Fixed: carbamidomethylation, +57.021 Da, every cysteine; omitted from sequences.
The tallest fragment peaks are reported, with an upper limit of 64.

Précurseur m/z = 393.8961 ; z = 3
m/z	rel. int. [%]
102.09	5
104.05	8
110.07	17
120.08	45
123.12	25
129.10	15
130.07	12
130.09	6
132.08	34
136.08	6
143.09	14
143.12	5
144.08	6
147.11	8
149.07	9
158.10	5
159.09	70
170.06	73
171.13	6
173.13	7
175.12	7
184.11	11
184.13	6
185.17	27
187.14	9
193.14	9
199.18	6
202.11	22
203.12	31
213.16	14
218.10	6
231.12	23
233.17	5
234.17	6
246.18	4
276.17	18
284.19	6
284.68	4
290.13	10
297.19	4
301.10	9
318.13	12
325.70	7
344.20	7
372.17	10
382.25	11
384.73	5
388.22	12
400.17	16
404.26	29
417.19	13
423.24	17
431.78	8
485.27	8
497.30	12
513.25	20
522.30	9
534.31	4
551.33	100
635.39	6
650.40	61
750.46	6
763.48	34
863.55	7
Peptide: WMVIVFTRK
ID confidence: almost certain, 99%
Elemental formula: C57H90N14O11S
Monoisotopic mass: 1178.6634 Da
Backbone bonds with an ion: 7 of 8
Measured neutral mass: 1178.666 Da
Residues whose order the peaks leave open: T7-R8
Assignments: 147.11 is y1, 404.26 is y3, 551.33 is y4, 276.17 is y4++, 650.40 is y5, 325.70 is y5++, 763.48 is y6, 382.25 is y6++, 431.78 is y7++, 497.30 is y8++, 318.13 is b2, 417.19 is b3, 129.10 is y1-H2O, 130.09 is y1-NH3, 290.13 is a2, 388.22 is precursor-NH3+++, 185.17 is int. VI-CO, 203.12 is int. MV-CO, 213.16 is int. VI, 231.12 is int. MV, 344.20 is int. MVI, 104.05 is immonium M, 120.08 is immonium F, 159.09 is immonium W

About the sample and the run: The sample analysed here came from Homo sapiens. This is a methods study that refines preparation of the anti-K-GG (di-glycine remnant) antibody for routine enrichment and quantification of ubiquitination sites. Triple-SILAC Jurkat cells were left untreated or treated with the proteasome inhibitor MG132 or the deubiquitinase inhibitor PR-619, K-GG enriched and fractionated by basic reversed-phase chromatography. Separate runs titrate the protein input amount and the amount of crosslinked antibody. The sample: extract: K-GG peptide immunoprecipitation. Digestion: trypsin. The experiment used HCD for fragmentation.